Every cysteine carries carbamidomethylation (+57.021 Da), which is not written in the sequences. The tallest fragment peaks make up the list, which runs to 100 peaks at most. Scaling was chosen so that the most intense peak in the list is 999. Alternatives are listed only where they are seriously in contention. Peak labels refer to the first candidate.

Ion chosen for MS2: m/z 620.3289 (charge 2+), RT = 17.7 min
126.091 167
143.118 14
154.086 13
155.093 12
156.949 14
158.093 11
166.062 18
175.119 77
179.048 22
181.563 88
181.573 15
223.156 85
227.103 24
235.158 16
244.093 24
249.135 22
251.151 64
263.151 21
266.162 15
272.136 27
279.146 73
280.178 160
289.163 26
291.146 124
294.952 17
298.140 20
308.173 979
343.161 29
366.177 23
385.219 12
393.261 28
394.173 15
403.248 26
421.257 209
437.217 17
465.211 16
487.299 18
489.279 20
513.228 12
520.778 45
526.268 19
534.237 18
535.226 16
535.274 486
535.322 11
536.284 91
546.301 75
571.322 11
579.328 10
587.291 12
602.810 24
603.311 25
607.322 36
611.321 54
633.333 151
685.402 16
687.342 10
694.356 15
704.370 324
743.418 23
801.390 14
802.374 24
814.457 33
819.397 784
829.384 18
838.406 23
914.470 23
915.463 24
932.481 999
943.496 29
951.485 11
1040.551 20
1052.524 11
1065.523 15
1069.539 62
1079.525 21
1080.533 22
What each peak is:
- y9, 932.481
- b2, 308.173
- y8, 819.397
- y10(2+), 535.274
- y7, 704.370
- b3, 421.257
- imm(K(ac)-NH3), 126.091
- a2, 280.178
- y6, 633.333
- b2-NH3, 291.146
- b4, 536.284
- int(HI-CO), 223.156
- y1, 175.119
- y5, 546.301
- int(HI), 251.151
- y10, 1069.539
- precursor-H2O(2+), 611.321
- b5, 607.322
- a3, 393.261
- y2-NH3, 272.136
- b3-H2O, 403.248
- y2, 289.163
- y9-NH3, 915.463
- y8-NH3, 802.374
- b8, 838.406
- int(HID), 366.177
- y9-H2O, 914.470
- y4, 489.279
- y10-H2O(2+), 526.268
- int(HIDA), 437.217
- b6, 694.356
- a1, 143.118
- y8-H2O, 801.390
- y3-NH3, 385.219
- y10-NH3, 1052.524
- y1-NH3, 158.093
- b9, 951.485
- y7-NH3, 687.342
- a5, 579.328
Matches:
1. K(+42.01)HIDASGSINR (99%)
Formula: C51H86N18O18
Precursor mass error: +5.2 ppm
Matched intensity: 86%
Bond coverage: 10 of 10
Neutral mass: 1238.643 Da
Residues the ladder does not order: none

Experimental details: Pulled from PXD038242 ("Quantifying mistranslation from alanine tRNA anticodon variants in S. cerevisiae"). Taxon: Saccharomyces cerevisiae. The peptides come from proteins digested with trypsin. Tandem mass spectra were obtained on Orbitrap Eclipse by means of HCD fragmentation.